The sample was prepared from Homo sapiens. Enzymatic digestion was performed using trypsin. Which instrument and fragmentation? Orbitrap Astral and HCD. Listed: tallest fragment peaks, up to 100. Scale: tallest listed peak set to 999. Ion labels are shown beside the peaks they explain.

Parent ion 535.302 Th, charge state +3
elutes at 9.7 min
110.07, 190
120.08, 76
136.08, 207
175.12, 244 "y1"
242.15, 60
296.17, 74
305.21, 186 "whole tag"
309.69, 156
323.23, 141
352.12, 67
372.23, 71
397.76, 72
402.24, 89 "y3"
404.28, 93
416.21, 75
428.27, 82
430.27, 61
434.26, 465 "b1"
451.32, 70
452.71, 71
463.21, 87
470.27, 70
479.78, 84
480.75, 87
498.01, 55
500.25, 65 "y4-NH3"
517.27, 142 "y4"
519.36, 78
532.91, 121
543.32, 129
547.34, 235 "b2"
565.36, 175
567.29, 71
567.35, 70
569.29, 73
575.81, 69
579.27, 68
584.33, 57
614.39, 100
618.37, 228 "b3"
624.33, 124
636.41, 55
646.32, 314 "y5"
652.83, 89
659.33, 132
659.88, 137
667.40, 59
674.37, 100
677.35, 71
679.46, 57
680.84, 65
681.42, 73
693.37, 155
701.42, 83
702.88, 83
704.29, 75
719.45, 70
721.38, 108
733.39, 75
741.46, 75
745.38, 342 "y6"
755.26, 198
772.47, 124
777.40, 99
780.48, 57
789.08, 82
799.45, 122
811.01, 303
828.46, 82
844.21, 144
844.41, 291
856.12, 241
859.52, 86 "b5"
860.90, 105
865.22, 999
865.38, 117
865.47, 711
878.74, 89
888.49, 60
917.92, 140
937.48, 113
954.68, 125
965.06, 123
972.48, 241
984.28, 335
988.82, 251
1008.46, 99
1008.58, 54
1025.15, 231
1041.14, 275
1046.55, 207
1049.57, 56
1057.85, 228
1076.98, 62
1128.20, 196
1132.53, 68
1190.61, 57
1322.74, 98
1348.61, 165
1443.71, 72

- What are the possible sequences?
  1. (tmtpro)-EIAQLVEDVQR [99%]

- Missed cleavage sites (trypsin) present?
  None were missed.

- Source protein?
  Homeobox protein cut-like 1 (CUX1, P39880), residues 298 to 308.